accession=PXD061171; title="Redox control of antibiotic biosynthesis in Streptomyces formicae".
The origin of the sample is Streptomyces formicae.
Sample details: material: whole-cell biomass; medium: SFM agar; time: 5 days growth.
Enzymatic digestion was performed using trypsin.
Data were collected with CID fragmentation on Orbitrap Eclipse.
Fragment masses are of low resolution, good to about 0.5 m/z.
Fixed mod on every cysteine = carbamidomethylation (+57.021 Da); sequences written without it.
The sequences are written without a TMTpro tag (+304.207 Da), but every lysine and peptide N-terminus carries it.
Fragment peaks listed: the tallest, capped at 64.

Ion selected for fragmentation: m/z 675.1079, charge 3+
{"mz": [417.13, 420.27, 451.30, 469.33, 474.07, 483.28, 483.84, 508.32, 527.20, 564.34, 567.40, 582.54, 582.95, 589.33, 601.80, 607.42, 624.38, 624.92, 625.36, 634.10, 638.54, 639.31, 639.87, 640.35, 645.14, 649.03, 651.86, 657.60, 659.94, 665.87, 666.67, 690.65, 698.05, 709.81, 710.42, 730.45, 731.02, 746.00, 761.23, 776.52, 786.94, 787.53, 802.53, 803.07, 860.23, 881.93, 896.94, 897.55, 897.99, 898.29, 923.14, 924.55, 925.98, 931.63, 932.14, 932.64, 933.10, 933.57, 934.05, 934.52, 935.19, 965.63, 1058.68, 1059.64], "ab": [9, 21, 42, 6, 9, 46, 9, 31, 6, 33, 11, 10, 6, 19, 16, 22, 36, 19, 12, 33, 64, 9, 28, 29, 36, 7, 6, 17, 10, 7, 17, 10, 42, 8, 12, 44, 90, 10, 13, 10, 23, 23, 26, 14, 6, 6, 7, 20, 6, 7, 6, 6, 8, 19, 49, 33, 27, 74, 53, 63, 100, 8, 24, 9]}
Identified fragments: {"420.27": "b1", "451.30": "y1", "483.28": "b3++", "564.34": "y2", "567.40": "b5++", "624.38": "b6++", "730.45": "b8++", "746.00": "y8++", "776.52": "y4", "786.94": "b9++", "802.53": "y9++", "965.63": "b3", "1058.68": "y7", "1059.64": "y7 iso1"}
Assignment: DLKPANVLLK [0.99]
Calculated monoisotopic mass: 2022.3023 Da
Precursor error: -0.2 ppm
Explained intensity: 23%
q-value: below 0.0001
From protein: non-specific serine/threonine protein kinase (KY5_3134c, A0A291Q948)
Protein's organism: Streptomyces formicae
Precursor neutral mass: 2022.302 Da
Residues whose order the peaks leave open: P4-A5, V7-L8